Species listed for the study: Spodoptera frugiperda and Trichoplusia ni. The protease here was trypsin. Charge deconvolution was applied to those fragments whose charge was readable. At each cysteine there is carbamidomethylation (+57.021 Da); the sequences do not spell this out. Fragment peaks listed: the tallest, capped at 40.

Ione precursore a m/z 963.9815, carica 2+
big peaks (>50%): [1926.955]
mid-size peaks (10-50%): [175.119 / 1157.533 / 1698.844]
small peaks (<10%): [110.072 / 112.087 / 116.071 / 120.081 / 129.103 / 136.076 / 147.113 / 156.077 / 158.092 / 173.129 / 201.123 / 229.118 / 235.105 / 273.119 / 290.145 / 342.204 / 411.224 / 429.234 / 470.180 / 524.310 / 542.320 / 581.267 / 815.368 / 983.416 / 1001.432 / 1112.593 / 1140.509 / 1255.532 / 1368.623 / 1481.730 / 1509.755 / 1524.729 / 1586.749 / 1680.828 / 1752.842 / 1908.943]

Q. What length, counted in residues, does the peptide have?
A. Its length is 16 residues.

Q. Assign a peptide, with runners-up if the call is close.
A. LDISIIDRGESFYQDR
Confidence: almost certain

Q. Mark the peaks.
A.
| m/z | ion |
|---|---|
| 112.09 | immonium R-NH3 |
| 120.08 | immonium F |
| 136.08 | immonium Y |
| 158.09 | y1-NH3 |
| 175.12 | y1 |
| 201.12 | a2 |
| 229.12 | b2 |
| 273.12 | y2-NH3 |
| 290.15 | y2 |
| 342.20 | b3 |
| 411.22 | b4-H2O |
| 429.23 | b4 |
| 524.31 | b5-H2O |
| 542.32 | b5 |
| 581.27 | y4 |
| 815.37 | y6 |
| 983.42 | y8-H2O |
| 1001.43 | y8 |
| 1112.59 | b10 |
| 1140.51 | y9-NH3 |
| 1157.53 | y9 |
| 1255.53 | y10-NH3 |
| 1368.62 | y11-NH3 |
| 1509.76 | b13 |
| 1680.83 | y14-H2O |
| 1698.84 | y14 |
| 1752.84 | b15 |
| 1926.96 | precursor |

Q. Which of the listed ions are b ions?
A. b2, b3, b4, b5, b10, b13 and b15.